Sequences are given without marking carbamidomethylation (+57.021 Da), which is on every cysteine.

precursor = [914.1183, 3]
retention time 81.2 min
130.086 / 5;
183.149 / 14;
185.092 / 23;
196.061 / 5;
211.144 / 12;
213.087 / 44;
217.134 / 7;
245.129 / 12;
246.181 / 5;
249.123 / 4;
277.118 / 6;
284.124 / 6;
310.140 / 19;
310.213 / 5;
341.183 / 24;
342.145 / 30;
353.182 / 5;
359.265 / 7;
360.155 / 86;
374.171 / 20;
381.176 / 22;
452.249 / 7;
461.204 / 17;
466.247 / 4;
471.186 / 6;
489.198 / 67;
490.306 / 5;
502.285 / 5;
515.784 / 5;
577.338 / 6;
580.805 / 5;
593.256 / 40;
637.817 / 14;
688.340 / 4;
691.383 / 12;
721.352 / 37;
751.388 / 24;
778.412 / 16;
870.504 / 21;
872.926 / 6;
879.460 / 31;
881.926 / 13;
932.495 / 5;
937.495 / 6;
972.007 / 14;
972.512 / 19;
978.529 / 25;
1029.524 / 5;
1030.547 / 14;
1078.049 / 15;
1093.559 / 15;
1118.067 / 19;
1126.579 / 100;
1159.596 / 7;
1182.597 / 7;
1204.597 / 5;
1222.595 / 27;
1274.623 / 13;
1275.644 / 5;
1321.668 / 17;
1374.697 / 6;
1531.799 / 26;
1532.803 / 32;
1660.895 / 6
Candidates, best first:
1. DPFEPPDAPDKPIVEDVTSNSMLVK (99%)
Formula: C121H190N28O42S; Monoisotopic mass: 2739.3313 Da; Error: +0.6 ppm; Intensity explained: 80%; Backbone bonds with an ion: 18 of 24; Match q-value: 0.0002
Matched peaks: {"y2+": 246.181, "y3+": 359.265, "y4+": 490.306, "y5+": 577.338, "y6+": 691.383, "y7+": 778.412, "y8+": 879.460, "y9+": 978.529, "y10+": 1093.559, "y11+": 1222.595, "y12+": 1321.668, "y14+": 1531.799, "y18++": 972.007, "y19++": 1029.524, "y20++": 1078.049, "y21++": 1126.579, "b2+": 213.087, "b3+": 360.155, "b4+": 489.198, "y1-NH3+": 130.086, "y11-H2O+": 1204.597, "y21-NH3++": 1118.067, "b3-H2O+": 342.145, "b4-H2O+": 471.186, "a2+": 185.092, "a4+": 461.204, "int. PI-CO": 183.149, "int. PI": 211.144, "int. PF-CO": 217.134, "int. PF": 245.129, "int. FE-CO": 249.123, "int. FE": 277.118, "int. PDA": 284.124, "int. PPD": 310.140, "int. PIV": 310.213, "int. PDK": 341.183, "int. PFE": 374.171, "int. PPDA": 381.176, "int. PPDAPD": 593.256, "y18++ iso1": 972.512, "y14+ iso1": 1532.803}

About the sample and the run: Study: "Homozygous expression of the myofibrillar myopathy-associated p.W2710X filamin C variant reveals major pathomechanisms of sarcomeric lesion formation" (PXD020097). The sample analysed here came from Mus musculus. The study examines homozygous knock-in mice carrying the myofibrillar myopathy-associated filamin C p.W2711X truncation to uncover mechanisms of sarcomeric lesion formation. Type I and type II fibers were laser-microdissected from soleus muscle of homozygous and wild-type mice and compared by label-free spectral-counting proteomics. Sample details: material: soleus muscle fiber sarcoplasm, laser-microdissected; extract: tryptic digest. Proteins were cut into peptides with trypsin. Acquired on Q Exactive.